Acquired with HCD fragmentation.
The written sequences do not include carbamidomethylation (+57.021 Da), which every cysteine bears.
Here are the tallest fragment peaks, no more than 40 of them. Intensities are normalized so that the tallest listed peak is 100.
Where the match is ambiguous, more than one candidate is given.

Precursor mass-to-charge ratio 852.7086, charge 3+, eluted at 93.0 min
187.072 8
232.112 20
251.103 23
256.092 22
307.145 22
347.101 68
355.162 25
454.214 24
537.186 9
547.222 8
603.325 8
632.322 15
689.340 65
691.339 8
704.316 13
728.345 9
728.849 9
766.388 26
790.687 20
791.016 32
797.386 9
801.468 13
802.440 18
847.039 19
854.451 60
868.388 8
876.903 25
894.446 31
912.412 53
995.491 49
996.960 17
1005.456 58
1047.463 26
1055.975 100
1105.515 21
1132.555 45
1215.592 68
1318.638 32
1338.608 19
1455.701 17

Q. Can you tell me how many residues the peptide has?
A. 20 residues.

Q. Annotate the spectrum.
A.
  603.325 y5+
  766.388 y6+
  894.446 y7+
  995.491 y8+
  1132.555 y9+
  1318.638 y10+
  1455.701 y11+
  728.345 y11++
  876.903 y13++
  912.412 y14++
  1005.456 y15++
  1055.975 y16++
  1105.515 y17++
  790.687 y18+++
  187.072 b2+
  347.101 b3+
  547.222 b5+
  868.388 y13-NH3++
  996.960 y15-NH3++
  1047.463 y16-NH3++
  847.039 parent-NH3+++
  251.103 internal YS
  728.849 y11++ 13C
  791.016 y18+++ 13C

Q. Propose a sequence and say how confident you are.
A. ADCVTWACHHWHTQYSNNIR
Match probability: 0.99
Other contenders: none close